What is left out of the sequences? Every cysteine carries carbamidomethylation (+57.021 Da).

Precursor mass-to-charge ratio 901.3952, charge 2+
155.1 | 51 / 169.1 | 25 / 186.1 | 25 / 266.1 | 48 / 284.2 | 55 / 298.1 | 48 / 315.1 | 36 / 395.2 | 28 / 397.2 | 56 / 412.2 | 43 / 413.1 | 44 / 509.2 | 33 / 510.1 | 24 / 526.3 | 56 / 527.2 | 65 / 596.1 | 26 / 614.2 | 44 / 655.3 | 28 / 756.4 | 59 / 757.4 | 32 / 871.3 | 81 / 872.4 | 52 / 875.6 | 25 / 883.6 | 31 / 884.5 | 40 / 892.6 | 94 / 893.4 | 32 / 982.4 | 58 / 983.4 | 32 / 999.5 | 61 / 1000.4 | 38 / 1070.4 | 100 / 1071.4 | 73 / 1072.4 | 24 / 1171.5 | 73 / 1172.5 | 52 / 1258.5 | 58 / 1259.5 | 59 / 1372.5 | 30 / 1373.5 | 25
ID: QGEDNSTAQDTEELEK[Label:13C(6)15N(2)] [99%]
PTMs: a heavy SILAC label on K16 | Theoretical neutral mass: 1800.7741 Da | Matched intensity: 78% | From protein: Protein LYRIC (MTDH, Q86UE4) | Species: Homo sapiens | Order not shown by the fragments: Q1-G2
Ion assignments: 155.1 (y1), 169.1 (b2-17), 186.1 (b2), 284.2 (y2), 298.1 (b3-17), 315.1 (b3), 397.2 (y3), 412.2 (b4-18), 413.1 (b4-17), 526.3 (y4), 527.2 (b5-17), 614.2 (b6-17), 655.3 (y5), 756.4 (y6), 757.4 (y6 13C), 871.3 (y7), 872.4 (y7 13C), 892.6 (prec-18(2+)), 999.5 (y8), 1000.4 (y8 13C), 1070.4 (y9), 1071.4 (y9 13C), 1171.5 (y10), 1172.5 (y10 13C), 1258.5 (y11), 1259.5 (b12-17), 1372.5 (y12), 1373.5 (y12 13C)

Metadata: Species of origin: Homo sapiens. Instrument of acquisition: Orbitrap Fusion. Fragment tolerance: 0.5 m/z.